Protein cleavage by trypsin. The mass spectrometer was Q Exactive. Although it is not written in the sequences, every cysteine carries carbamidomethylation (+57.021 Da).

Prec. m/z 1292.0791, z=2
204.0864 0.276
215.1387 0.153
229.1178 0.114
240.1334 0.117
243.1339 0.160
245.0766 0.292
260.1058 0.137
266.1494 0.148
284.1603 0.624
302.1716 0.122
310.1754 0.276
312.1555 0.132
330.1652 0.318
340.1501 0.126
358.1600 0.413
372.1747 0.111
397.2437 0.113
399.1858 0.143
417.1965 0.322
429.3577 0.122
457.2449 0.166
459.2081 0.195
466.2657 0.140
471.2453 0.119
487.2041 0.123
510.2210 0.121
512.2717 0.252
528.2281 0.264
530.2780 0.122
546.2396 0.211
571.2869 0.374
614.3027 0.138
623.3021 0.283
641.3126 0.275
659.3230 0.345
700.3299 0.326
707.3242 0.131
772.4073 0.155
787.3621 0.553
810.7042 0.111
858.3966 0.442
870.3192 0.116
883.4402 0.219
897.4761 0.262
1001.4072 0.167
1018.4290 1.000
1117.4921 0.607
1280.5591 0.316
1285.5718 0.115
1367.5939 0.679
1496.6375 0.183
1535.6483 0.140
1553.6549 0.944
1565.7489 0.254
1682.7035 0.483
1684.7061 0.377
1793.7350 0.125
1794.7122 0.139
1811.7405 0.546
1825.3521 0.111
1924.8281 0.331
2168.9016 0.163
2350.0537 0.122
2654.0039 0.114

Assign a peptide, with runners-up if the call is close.
ISTLDELEEGESYVCASENFYK, 0.99

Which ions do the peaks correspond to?
310.1754	y2
457.2449	y3
571.2869	y4
700.3299	y5
787.3621	y6
858.3966	y7
1018.4290	y8
1117.4921	y9
1280.5591	y10
1367.5939	y11
1496.6375	y12
1553.6549	y13
1682.7035	y14
1811.7405	y15
1924.8281	y16
2168.9016	y18
302.1716	b3
530.2780	b5
659.3230	b6
772.4073	b7
1001.4072	y8-NH3
1535.6483	y13-H2O
1793.7350	y15-H2O
1794.7122	y15-NH3
284.1603	b3-H2O
397.2437	b4-H2O
512.2717	b5-H2O
641.3126	b6-H2O
883.4402	b8-H2O
1285.5718	b12-H2O
215.1387	int. TL
229.1178	int. LD
243.1339	int. EL
245.0766	int. DE
260.1058	int. VC
312.1555	int. TLD-H2O
330.1652	int. TLD
340.1501	int. LDE-H2O
358.1600	int. LDE
372.1747	int. ELE
417.1965	int. STLD
459.2081	int. TLDE
471.2453	int. LDEL
487.2041	int. DELE

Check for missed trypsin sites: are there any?
No.